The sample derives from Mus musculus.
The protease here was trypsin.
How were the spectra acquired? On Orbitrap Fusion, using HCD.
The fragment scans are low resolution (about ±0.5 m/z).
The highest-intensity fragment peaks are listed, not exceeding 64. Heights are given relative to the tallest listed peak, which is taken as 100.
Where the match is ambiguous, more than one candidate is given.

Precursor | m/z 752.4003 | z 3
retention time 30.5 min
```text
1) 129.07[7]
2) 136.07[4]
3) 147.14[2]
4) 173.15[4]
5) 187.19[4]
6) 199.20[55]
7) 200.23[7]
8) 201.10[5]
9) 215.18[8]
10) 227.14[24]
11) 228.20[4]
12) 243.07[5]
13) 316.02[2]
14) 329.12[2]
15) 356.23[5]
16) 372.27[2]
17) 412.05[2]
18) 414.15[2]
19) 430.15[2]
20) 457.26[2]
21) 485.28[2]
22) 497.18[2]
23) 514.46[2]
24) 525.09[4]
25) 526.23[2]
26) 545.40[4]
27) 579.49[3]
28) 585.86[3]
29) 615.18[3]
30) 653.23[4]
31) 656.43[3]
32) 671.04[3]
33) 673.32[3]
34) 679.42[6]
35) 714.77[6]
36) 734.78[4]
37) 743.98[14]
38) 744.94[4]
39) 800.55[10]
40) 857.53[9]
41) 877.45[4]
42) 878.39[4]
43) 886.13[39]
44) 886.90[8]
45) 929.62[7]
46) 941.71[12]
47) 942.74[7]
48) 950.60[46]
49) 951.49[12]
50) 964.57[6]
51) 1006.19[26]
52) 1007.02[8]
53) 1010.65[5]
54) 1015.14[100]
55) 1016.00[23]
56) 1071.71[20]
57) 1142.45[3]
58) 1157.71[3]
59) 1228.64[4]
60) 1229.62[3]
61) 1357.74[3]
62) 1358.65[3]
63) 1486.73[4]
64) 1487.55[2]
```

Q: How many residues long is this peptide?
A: 19 residues.

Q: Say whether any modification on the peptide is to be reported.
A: No.

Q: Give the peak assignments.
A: [(147.14, "y1 +K"), (545.40, "y4 +RIE"), (673.32, "y5 +Q"), (929.62, "y7 +QK"), (1157.71, "y9 +EV"), (579.49, "y9²⁺"), (1228.64, "y10 +A"), (615.18, "y10²⁺"), (1357.74, "y11 +E"), (679.42, "y11²⁺"), (1486.73, "y12 +E"), (743.98, "y12²⁺"), (800.55, "y13²⁺ +I"), (857.53, "y14²⁺ +N"), (886.13, "y15²⁺ +G"), (950.60, "y16²⁺ +E"), (1015.14, "y17²⁺ +E"), (1071.71, "y18²⁺ +L"), (227.14, "b2 +LL"), (356.23, "b3 +E"), (485.28, "b4 +E"), (129.07, "y1-H2O"), (372.27, "y3-NH3"), (1010.65, "y8-H2O"), (941.71, "y16-H2O²⁺"), (1006.19, "y17-H2O²⁺"), (199.20, "a2"), (1229.62, "y10 isotope"), (1358.65, "y11 isotope"), (1487.55, "y12 isotope")]

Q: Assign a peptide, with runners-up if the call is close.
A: LLEEGNIEEAEVQKQRIEK [99%]

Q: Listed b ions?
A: b2, b3 and b4.

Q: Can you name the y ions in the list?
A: y1, y4, y5, y7, y9, y10, y11, y12, y13, y14, y15, y16, y17 and y18.

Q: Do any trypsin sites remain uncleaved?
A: Yes, 2; the enzyme did not cut after K14 and R16.

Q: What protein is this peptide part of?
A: Oxysterol-binding protein-related protein 3 (Osbpl3, Q9DBS9), residues 784 to 802.